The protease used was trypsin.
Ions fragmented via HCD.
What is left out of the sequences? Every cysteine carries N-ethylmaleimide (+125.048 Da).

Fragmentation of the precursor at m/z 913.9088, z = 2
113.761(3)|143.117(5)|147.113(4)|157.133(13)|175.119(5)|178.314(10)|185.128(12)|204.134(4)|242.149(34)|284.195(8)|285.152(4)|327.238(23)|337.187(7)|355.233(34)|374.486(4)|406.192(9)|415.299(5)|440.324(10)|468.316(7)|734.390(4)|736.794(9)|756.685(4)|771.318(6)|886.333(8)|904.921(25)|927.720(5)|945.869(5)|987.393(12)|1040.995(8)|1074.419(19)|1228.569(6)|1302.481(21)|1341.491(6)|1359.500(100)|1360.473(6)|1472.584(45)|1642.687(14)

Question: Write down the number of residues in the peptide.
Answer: 17 amino acid residues.

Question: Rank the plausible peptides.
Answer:
1) AIGLLGCSTDSYDSDGK | 99%

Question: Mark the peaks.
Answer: y(1) +K = 147.113; y(2) +G = 204.134; y(4) +SD = 406.192; y(7) +SYD = 771.318; y(8) +D = 886.333; y(9) +T = 987.393; y(10) +S = 1074.419; y(11) +C = 1302.481; y(12) +G = 1359.500; y(13) +L = 1472.584; y(13)^2 = 736.794; y(15) +GL = 1642.687; b(2) +AI = 185.128; b(3) +G = 242.149; b(4) +L = 355.233; b(5) +L = 468.316; y(12)-18 = 1341.491; a(2) = 157.133; a(4) = 327.238; a(5) = 440.324; int(IGL) = 284.195

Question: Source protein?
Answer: tRNA pseudouridine(55) synthase (Rt10032_c07g3163, A0A511KGU9, Rhodotorula toruloides), residues 106 to 122 (other genes whose proteins hold it: 2).

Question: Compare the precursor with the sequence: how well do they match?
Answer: Calculation gives m/z 913.9093, hence an error of -0.5 ppm.